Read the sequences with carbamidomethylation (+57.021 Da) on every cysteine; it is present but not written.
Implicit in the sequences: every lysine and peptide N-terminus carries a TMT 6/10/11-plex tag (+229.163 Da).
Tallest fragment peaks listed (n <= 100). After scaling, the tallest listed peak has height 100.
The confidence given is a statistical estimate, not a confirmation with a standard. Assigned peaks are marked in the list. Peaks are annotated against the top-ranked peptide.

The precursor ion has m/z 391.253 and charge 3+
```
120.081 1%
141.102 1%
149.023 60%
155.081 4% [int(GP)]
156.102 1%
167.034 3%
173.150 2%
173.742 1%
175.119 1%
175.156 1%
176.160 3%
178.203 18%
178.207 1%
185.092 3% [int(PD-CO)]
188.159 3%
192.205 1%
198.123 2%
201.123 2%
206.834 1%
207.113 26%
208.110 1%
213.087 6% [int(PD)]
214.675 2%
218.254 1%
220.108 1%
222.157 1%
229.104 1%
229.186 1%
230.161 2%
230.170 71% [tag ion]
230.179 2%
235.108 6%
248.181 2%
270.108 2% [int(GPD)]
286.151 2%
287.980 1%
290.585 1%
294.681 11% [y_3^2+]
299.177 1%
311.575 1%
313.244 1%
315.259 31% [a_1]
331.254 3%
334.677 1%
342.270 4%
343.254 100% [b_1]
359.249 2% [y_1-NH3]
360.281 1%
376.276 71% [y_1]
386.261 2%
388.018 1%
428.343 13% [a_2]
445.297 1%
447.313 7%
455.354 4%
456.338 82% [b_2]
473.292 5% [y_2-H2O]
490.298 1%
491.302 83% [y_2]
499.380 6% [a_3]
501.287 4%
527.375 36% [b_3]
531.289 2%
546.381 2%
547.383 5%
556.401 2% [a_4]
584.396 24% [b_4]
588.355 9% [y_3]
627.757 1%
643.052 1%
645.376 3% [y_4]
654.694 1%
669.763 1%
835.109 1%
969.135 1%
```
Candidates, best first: {"LIAGPDK": "strong"}
Modifications: only the fixed ones | Calculated mass: 1170.7378 Da | Bond coverage: 6 of 6 | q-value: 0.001 | Residues the ladder does not order: none

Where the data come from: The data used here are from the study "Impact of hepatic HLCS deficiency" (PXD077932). Species sampled: Mus musculus. Protease used: trypsin. Run on Orbitrap Fusion Lumos, fragmented with HCD.